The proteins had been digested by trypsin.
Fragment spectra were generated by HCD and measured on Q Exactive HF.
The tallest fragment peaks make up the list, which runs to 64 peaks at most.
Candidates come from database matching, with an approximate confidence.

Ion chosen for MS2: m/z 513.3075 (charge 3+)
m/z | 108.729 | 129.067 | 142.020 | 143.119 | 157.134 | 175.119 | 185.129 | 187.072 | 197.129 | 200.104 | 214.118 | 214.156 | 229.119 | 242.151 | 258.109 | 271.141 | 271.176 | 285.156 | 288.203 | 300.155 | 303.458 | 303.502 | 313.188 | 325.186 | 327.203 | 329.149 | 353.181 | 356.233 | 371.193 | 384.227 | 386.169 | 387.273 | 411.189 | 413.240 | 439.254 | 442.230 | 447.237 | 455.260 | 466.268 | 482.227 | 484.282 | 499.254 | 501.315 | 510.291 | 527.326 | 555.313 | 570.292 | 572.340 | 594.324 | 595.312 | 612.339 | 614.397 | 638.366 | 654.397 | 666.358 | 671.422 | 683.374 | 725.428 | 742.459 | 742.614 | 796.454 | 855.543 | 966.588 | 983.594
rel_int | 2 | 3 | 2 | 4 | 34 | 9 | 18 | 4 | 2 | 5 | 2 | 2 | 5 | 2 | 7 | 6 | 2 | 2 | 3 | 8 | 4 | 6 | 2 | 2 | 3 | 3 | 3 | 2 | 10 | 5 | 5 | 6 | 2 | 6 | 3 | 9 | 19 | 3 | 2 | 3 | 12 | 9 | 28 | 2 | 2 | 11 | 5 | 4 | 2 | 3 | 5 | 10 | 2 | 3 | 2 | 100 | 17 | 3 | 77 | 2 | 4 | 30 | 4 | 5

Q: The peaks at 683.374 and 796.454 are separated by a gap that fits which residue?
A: The gap comes to 113.080. The residue that fits is leucine or isoleucine (L/I), residue mass 113.084.

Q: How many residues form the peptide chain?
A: The peptide is 15 residues long.

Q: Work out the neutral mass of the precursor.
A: By the relation M = (m/z − 1.00728) × 3, M is 1536.901 Da.

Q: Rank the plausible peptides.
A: ALLDAAQIAGLNVLR (99%)

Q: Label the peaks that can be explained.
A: 671.422: y_6 | 742.459: y_7 | 157.134: a_2 | 855.543: y_8 | 501.315: y_4 | 185.129: b_2 | 683.374: b_7 | 484.282: b_5 | 555.313: b_6 | 614.397: y_5 | 371.193: internal LDAA | 175.119: y_1 | 300.155: internal LDA | 258.109: internal DAA | 387.273: y_3 | 413.240: b_4 | 271.141: internal AAQ | 229.119: internal LD | 983.594: y_9 | 612.339: y_12-NH3++ | 384.227: internal AAQI | 386.169: internal DAAQ | 200.104: internal AQ | 796.454: b_8 | 187.072: internal DA | 288.203: y_2 | 725.428: y_7-NH3 | 327.203: internal LNV | 654.397: y_6-NH3 | 129.067: internal AG | 271.176: y_2-NH3 | 285.156: internal GLN | 313.188: internal AQI | 214.156: internal QI-CO | 214.118: internal NV | 466.268: b_5-H2O | 242.151: internal QI

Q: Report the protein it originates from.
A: Hsc70Cb, isoform G (Hsp110, M9MSL3), residues 155 to 169.